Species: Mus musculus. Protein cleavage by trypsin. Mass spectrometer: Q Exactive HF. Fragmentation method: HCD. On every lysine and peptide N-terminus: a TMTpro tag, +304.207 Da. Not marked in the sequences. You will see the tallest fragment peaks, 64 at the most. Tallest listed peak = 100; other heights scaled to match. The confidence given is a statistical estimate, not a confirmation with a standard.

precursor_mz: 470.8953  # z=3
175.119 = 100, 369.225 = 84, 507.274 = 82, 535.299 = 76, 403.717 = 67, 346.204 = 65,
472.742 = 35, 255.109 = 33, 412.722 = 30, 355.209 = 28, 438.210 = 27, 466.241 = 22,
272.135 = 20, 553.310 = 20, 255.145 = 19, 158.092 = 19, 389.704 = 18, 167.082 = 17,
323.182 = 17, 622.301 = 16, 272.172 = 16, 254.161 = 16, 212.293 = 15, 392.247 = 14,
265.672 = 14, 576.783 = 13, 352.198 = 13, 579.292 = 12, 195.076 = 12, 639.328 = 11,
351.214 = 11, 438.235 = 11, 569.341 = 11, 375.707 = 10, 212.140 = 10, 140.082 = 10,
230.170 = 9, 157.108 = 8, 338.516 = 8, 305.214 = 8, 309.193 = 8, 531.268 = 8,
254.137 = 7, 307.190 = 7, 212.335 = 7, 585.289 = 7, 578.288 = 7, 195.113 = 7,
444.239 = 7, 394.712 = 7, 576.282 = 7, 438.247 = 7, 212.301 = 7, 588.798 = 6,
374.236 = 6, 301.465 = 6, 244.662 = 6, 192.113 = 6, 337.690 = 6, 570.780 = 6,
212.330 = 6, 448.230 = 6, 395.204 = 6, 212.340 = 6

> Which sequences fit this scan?
SDDRPS[Phospho]PPR
Conf.: near certain, 99%

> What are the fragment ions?
y1-H2O+ at 157.108, y1-NH3+ at 158.092, y1+ at 175.119, internal PP at 195.113, y2-H2O+ at 254.161, y2-NH3+ at 255.145, internal DR at 272.135, y2+ at 272.172, whole tag at 305.214, y6-H3PO4++ at 346.204, y3-H2O+ at 351.214, y3-NH3+ at 352.198, y3+ at 369.225, b4++ at 389.704, b1+ at 392.247, y7-H3PO4++ at 403.717, b5++ at 438.235, y4-H3PO4+ at 438.247, b6-H3PO4++ at 472.742, b2+ at 507.274, y5-H3PO4+ at 535.299, b3+ at 622.301

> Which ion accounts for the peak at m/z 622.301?
At m/z 622.301 the ion is b3+, which denotes the first 3 residues (SDD), charge 1+.

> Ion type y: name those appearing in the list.
y1, y2 and y3.

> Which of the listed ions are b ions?
b1, b2, b3, b4 and b5.

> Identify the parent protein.
RNA-binding protein 10 (Rbm10, Q99KG3), residues 718 to 726.